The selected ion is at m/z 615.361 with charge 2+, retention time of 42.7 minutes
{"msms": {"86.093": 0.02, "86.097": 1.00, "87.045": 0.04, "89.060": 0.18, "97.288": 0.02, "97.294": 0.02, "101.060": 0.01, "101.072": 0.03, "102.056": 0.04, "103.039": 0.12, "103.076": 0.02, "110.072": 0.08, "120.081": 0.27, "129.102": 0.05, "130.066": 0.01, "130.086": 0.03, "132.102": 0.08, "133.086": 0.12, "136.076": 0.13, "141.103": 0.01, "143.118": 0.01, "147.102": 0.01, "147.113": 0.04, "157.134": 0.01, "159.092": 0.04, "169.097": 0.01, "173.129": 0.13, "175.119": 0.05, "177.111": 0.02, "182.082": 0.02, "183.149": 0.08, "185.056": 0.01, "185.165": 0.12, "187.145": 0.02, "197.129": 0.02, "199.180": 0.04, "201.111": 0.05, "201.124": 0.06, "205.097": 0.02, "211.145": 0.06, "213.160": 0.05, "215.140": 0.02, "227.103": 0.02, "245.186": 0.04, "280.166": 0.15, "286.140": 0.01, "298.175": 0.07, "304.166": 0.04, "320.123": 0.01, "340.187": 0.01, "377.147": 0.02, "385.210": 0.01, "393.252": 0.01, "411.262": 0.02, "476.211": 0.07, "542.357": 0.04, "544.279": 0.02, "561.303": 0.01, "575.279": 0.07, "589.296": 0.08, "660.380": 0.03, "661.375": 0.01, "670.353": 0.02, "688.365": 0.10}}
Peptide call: VIGDFGVPISIL (likely)
Neutral mass: 1228.707 Da
Peak annotations: imm L/I = 86.097, imm F = 120.081, y1 = 132.102, IS-CO internal = 173.129, PI-CO internal = 183.149, a2 = 185.165, VP internal = 197.129, IS internal = 201.124, FG internal = 205.097, PI internal = 211.145, b2 = 213.160, y2 = 245.186, PIS-H2O internal = 280.166, IGD internal = 286.140, PIS internal = 298.175, FGV internal = 304.166, GDF internal = 320.123, GDFG internal = 377.147, b4 = 385.210, PISI internal = 411.262, y5 = 542.357, a6 = 561.303, b6 = 589.296, b7-H2O = 670.353, b7 = 688.365

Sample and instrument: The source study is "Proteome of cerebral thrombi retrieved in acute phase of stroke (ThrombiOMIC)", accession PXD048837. The biological material was derived from Homo sapiens. Sample conditions: material: cerebral thrombus; clinical group: acute ischemic stroke with large vessel occlusion; treatment: mechanical thrombectomy; extract: gel portion 130-40 kDa, in-gel tryptic digest. Proteolysis: trypsin. Peptides were fragmented with HCD and the spectra were recorded on Q Exactive.